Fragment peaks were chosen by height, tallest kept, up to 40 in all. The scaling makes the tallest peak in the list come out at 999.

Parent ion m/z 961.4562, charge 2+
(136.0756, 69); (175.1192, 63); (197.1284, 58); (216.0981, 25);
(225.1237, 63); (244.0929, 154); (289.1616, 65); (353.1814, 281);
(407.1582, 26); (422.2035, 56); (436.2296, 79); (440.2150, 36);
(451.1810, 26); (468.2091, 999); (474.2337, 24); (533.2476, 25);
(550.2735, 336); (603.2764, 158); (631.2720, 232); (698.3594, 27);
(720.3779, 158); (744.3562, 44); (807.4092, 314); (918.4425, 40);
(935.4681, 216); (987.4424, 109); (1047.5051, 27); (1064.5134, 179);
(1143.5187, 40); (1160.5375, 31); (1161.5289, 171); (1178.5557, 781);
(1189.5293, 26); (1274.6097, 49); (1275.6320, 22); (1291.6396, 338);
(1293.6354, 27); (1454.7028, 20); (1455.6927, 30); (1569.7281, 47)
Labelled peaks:
- 175.1192: y1 +R
- 289.1616: y2 +N
- 436.2296: y3 +F
- 550.2735: y4 +N
- 720.3779: y6 +GI
- 807.4092: y7 +S
- 935.4681: y8 +Q
- 1064.5134: y9 +E
- 1178.5557: y10 +N
- 1291.6396: y11 +I
- 1454.7028: y12 +Y
- 1569.7281: y13 +D
- 225.1237: b2 +[Gln->pyro-Glu]-QI
- 353.1814: b3 +Q
- 468.2091: b4 +D
- 631.2720: b5 +Y
- 744.3562: b6 +I
- 987.4424: b8 +NE
- 533.2476: y4-NH3
- 918.4425: y8-NH3
- 1160.5375: y10-H2O
- 1161.5289: y10-NH3
- 1274.6097: y11-NH3
- 451.1810: b4-NH3
- 197.1284: a2
- 440.2150: a4
- 603.2764: a5
- 216.0981: int QS
- 244.0929: int QD
- 407.1582: int QDY
- 136.0756: Y immonium
Candidate: [Gln->pyro-Glu]-QIQDYINEQSGINFNR 0.99
Modifications: cyclisation to pyroglutamate on the N-terminus; Elemental formula: C83H124N24O29; Monoisotopic mass: 1920.8966 Da; Error: +0.6 ppm; Intensity explained: 95%; Bonds covered: 13 of 15; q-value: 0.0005; Organism: Flavobacterium johnsoniae; Order not shown by the fragments: Q1-I2, G11-I12

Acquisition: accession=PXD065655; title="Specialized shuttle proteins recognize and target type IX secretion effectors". The sample derives from Flavobacterium johnsoniae. The study asks which PorP/SprF-like shuttle proteins recognize Type B C-terminal domains (CTDs) of type IX secretion substrates in Flavobacterium johnsoniae. Strains producing sfGFP fused to various CTDs, or periplasmic sfGFP as a control, were cross-linked and anti-GFP pull-downs were analysed by label-free quantitative proteomics, with three biological replicates each injected three times. Sample conditions: strain: CJ1827 (streptomycin-resistant derivative of ATCC 17061); material: cell lysate; medium: Casitone Yeast Extract (CYE); extract: anti-GFP co-immunoprecipitation after DSSO cross-linking. Proteolysis was carried out with trypsin. MS used: Q Exactive Plus. Peaks come from MaxQuant's processed lists, in which most multiply charged fragments are given as 1+.